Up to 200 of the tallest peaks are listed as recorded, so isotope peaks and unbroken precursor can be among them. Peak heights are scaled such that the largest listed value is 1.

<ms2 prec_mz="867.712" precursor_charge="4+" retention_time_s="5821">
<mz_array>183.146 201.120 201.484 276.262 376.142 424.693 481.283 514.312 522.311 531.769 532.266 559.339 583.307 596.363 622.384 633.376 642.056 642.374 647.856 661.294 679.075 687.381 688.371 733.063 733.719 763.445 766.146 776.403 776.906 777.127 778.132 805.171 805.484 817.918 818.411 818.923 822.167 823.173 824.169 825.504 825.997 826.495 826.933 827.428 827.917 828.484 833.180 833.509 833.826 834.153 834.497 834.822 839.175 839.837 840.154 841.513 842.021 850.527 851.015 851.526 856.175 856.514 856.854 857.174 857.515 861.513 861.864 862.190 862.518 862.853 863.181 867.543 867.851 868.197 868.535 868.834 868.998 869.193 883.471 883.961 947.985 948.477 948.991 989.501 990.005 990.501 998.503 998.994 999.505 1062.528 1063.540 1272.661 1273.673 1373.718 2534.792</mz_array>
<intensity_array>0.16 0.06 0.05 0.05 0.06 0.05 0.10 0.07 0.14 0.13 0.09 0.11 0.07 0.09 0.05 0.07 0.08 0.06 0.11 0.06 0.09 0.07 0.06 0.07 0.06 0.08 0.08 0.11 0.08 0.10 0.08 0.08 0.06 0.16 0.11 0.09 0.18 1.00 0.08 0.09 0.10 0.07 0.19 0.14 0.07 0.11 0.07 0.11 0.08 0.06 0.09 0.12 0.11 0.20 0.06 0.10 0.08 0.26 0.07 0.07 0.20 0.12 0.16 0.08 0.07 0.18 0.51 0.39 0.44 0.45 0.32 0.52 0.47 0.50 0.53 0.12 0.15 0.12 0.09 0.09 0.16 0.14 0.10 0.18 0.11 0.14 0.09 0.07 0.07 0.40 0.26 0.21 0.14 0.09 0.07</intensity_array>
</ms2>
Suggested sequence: RQPVGPKPGFMVEGATLETVTPIPYDVVNDLK
Confidence: 0.90
Not ruled out: none
Matched intensity: 22%
Bonds covered: 11 of 31
Assignments:
1062.528: y9
531.769: y9^2
1272.661: y11 +PI
1373.718: y12 +T
687.381: y12^2
481.283: b4
763.445: b7 +GPK
647.856: b12^2
776.403: b15^2 +EGA
826.933: b16^2 +T
883.471: b17^2 +L
947.985: b18^2 +E
998.503: b19^2 +T
817.918: b16-H2O^2
989.501: b19-H2O^2
661.294: PGFMVE internal
532.266: y9^2 M+1
776.906: b15^2 M+1
827.428: b16^2 M+1
990.005: b19-H2O^2 M+1
990.501: b19-H2O^2 M+2
1063.540: y9 M+1
1273.673: y11 M+1

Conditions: Conditions of this sample: organism: Nicotiana benthamiana. Proteolytic enzyme: trypsin. The measurements used Orbitrap Exploris 480 as the mass spectrometer and HCD for fragmentation.